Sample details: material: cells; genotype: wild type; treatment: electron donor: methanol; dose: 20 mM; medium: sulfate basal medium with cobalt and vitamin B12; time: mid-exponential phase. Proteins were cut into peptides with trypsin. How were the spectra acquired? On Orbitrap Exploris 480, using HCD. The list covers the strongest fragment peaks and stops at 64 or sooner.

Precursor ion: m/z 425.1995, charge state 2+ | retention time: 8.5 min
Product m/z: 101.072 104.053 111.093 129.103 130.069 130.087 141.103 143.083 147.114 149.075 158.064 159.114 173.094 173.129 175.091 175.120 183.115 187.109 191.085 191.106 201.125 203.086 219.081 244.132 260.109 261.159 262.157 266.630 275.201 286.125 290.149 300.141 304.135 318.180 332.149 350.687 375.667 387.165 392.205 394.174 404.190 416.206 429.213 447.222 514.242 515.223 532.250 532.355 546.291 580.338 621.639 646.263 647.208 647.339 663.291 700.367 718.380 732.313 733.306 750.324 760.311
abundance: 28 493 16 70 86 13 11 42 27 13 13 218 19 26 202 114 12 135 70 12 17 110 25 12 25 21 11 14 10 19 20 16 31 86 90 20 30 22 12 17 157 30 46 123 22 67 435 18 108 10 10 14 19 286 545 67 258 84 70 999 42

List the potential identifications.
VSMQNDR
Match probability: 0.99

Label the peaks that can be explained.
immonium Q = 101.072 | immonium M = 104.053 | a_2 = 159.114 | y_1 = 175.120 | b_2 = 187.109 | internal SM-CO = 191.085 | internal SM = 219.081 | internal MQ = 260.109 | y_4 2+ = 266.630 | y_2 = 290.149 | b_3-H2O = 300.141 | y_5 2+ = 332.149 | y_6 2+ = 375.667 | y_3-NH3 = 387.165 | y_3 = 404.190 | y_4-H2O = 514.242 | y_4-NH3 = 515.223 | y_4 = 532.250 | y_5-NH3 = 646.263 | y_5 = 663.291 | y_6-H2O = 732.313 | y_6 = 750.324

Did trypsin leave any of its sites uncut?
There are none.

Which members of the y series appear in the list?
y1, y2, y3, y4, y5 and y6.

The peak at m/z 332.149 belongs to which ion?
The identity of the m/z 332.149 peak is y_5 2+: the last 5 residues (MQNDR), charge 2+.